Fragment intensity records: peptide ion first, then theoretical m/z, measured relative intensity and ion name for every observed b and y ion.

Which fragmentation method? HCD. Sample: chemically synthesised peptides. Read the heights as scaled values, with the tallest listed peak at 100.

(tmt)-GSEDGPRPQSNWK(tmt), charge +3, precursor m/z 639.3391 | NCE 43
#1 287.192=17 b1
#2 374.224=17 b2
#3 376.276=47 y1
#4 464.738=8 b7++
#5 494.774=6 y6++
#6 503.266=28 b3
#7 562.355=18 y2
#8 572.825=1 y7++
#9 577.294=1 b9++
#10 618.293=100 b4
#11 621.351=3 y8++
#12 649.862=71 y9++
#13 675.315=25 b5
#14 676.398=7 y3
#15 677.831=4 b11++
#16 707.375=2 y10++
#17 763.430=16 y4
#18 770.871=2 b12++
#19 815.413=2 y12++
#20 891.489=3 y5
#21 988.541=16 y6

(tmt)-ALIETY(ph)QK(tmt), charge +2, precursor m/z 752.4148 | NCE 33
#1 301.207=75 b1
#2 376.276=45 y1
#3 414.291=100 b2
#4 504.334=15 y2
#5 527.375=79 b3
#6 656.418=43 b4
#7 747.364=17 y3
#8 757.466=19 b5
#9 848.412=44 y4
#10 977.454=17 y5
#11 1000.495=8 b6
#12 1090.538=40 y6
#13 1203.622=32 y7

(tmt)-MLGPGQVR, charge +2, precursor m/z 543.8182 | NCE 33
#1 175.119=100 y1
#2 274.187=7 y2
#3 361.211=90 b1
#4 474.295=63 b2
#5 531.316=80 b3
#6 556.320=26 y5
#7 613.342=75 y6
#8 628.369=4 b4
#9 685.390=28 b5
#10 726.426=73 y7
#11 813.449=88 b6
#12 912.517=30 b7